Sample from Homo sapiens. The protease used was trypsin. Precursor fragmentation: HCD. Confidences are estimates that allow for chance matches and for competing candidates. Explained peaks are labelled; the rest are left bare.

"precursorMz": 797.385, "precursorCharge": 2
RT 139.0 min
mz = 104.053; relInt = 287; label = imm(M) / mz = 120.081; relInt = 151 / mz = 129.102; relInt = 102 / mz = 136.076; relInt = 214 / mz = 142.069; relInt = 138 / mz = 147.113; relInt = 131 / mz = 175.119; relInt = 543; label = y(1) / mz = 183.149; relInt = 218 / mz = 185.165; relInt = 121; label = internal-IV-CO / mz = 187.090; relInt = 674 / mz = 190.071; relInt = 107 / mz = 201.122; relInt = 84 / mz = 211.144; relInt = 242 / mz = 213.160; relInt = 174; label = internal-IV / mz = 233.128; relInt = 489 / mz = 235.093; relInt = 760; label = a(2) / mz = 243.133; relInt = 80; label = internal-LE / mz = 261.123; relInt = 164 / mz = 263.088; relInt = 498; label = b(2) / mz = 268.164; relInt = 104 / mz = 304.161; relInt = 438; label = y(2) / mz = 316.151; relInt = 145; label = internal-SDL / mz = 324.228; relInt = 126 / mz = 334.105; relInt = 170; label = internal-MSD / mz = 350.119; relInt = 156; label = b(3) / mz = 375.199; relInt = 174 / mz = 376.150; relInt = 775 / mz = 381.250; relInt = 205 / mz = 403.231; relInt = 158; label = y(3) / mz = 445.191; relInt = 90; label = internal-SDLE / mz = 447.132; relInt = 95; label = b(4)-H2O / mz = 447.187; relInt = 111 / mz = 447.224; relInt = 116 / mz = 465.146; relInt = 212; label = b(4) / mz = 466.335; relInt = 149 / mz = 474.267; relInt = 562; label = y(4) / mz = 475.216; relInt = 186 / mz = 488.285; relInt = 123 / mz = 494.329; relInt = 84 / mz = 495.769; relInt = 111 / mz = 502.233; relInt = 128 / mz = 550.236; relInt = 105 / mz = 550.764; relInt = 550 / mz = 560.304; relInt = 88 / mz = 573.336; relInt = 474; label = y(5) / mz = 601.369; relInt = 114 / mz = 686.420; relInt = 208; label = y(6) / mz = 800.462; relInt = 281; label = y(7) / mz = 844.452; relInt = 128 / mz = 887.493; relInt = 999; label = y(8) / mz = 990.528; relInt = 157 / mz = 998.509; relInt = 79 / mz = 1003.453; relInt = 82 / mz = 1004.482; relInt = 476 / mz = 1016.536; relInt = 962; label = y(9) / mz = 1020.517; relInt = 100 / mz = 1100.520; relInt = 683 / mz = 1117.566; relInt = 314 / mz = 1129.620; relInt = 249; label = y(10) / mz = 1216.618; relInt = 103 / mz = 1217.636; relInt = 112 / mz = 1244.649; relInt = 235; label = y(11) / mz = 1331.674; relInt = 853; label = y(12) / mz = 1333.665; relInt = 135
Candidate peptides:
  MMSDLESNIVAVER, 99%
Formula: C65H112N18O24S2; Cleavages seen: 12 of 13; Taxon: Homo sapiens; Observed mass: 1592.755 Da; Residues whose order the peaks leave open: none